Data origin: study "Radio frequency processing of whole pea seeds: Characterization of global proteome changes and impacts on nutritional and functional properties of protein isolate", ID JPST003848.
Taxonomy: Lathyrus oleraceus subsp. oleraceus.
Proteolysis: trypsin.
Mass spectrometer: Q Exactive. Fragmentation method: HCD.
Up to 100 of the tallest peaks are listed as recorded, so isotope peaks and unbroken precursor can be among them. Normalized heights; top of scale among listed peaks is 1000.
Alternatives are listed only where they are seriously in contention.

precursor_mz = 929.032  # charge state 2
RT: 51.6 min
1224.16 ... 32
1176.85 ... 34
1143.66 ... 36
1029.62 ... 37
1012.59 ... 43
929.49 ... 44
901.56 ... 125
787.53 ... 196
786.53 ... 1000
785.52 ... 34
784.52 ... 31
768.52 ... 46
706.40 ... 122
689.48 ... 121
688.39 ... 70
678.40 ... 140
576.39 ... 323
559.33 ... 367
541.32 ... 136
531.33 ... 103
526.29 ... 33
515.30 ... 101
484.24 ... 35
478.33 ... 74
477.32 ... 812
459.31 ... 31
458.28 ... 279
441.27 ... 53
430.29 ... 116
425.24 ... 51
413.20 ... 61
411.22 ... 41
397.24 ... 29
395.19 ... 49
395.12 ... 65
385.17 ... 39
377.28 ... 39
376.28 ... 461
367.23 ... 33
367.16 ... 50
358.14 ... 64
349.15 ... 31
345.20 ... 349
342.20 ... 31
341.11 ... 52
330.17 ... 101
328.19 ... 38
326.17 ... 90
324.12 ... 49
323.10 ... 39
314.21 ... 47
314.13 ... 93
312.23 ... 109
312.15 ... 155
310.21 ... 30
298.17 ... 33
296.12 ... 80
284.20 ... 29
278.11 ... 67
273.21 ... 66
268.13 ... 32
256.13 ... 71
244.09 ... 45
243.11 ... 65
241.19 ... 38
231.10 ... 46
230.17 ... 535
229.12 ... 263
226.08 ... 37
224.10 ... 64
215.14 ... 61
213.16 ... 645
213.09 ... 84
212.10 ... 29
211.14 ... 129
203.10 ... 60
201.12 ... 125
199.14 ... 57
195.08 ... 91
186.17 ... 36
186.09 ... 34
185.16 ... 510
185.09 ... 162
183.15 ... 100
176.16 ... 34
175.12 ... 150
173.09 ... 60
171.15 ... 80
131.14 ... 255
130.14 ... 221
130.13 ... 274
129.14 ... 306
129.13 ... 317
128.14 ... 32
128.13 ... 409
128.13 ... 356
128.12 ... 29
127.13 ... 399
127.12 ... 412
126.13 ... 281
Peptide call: LVVETTANQDPLVTK[TMT6plex] - 99%
Formula: C79[13C]4H142N19[15N]O27
Calculated mass: 1856.0458 Da
Protein match: Superoxide dismutase (KIW84_052142, A0A9D5AH16)
Protein positions: 179-193
Precursor neutral mass: 1856.049 Da
Fragment annotation:
- 126.13: reporter
- 127.12: reporter
- 127.13: reporter
- 128.12: reporter
- 128.13: reporter
- 128.13: reporter
- 128.14: reporter
- 129.13: reporter
- 129.14: reporter
- 130.13: reporter
- 130.14: reporter
- 131.14: reporter
- 171.15: int. VV-CO
- 173.09: int. TA
- 183.15: int. PL-CO
- 185.09: int. DP-CO
- 185.16: a2
- 186.09: int. AN
- 186.17: a2 M+1
- 199.14: int. VV
- 201.12: int. VT
- 203.10: int. TT
- 211.14: int. PL
- 213.09: int. DP
- 213.16: b2
- 229.12: int. VE
- 230.17: cleaved tag
- 231.10: int. ET
- 243.11: int. NQ
- 244.09: int. QD
- 310.21: int. PLV
- 312.15: int. VET-H2O
- 312.23: b3
- 314.21: int. LVT
- 326.17: int. DPL
- 328.19: int. VVE
- 330.17: int. VET
- 358.14: int. NQD
- 376.28: y1
- 377.28: y1 M+1
- 425.24: int. DPLV
- 441.27: b4
- 459.31: y2-H2O
- 477.32: y2
- 478.33: y2 M+1
- 576.39: y3
- 689.48: y4
- 768.52: y5-H2O
- 786.53: y5
- 787.53: y5 M+1
- 901.56: y6
- 1012.59: y7-NH3
- 1029.62: y7
- 1143.66: y8